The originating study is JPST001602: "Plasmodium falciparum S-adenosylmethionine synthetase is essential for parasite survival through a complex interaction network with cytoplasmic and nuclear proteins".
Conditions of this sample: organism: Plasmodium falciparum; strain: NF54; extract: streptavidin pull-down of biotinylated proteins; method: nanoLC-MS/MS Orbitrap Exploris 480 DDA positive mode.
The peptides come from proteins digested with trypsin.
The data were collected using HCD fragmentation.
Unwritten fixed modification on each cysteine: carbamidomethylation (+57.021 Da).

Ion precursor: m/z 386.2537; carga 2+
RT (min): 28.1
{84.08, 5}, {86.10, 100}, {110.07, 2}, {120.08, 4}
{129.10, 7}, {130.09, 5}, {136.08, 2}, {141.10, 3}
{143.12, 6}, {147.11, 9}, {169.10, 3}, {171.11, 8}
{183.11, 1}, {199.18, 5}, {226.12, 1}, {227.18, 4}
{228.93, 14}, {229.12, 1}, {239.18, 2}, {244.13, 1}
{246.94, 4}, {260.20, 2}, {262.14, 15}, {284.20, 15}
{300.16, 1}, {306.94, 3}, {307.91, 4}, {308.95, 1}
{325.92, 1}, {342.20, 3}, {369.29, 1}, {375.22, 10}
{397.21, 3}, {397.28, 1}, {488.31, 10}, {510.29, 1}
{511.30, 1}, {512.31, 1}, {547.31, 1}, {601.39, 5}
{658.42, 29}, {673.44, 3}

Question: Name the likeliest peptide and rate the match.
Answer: IGILIDK
Confidence in the match: very strong, 99%

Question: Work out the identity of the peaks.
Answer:
86.10: imm. L/I
658.42: y6
262.14: y2
284.20: b3
488.31: y4
375.22: y3
147.11: y1
171.11: b2
129.10: y1-18
143.12: a2
601.39: y5
130.09: y1-17
84.08: imm. K-17
199.18: int IL-28
227.18: int IL
342.20: int LID
397.28: b4
244.13: y2-18
369.29: a4
229.12: int ID

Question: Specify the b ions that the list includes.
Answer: b2, b3 and b4.

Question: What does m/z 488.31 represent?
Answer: At m/z 488.31 the ion is y4, which denotes the last 4 residues (LIDK), charge 1+.